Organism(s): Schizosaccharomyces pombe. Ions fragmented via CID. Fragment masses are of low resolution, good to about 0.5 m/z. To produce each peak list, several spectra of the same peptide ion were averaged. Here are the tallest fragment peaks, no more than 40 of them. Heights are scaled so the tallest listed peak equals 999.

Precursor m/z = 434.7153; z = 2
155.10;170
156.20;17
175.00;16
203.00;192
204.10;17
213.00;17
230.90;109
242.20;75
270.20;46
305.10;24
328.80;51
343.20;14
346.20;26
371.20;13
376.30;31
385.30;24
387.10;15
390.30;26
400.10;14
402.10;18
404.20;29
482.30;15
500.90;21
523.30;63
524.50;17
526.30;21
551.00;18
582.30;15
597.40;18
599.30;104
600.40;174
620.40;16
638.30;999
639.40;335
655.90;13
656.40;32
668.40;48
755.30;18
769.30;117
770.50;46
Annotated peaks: 305.10 y3, 376.30 y4, 523.30 y5, 638.30 y6, 769.30 y7, 385.30 y7 2+, 230.90 b2, 346.20 b3, 203.00 a2, 639.40 y6 M+1
Top candidate: VMDFAGTK (very high)
Mods: none | Backbone bonds with an ion: 5 of 7 | Protein: Probable ketol-acid reductoisomerase, mitochondrial (ilv5, P78827) | Taxon: Schizosaccharomyces pombe | Stretches of unproven order: G6-K8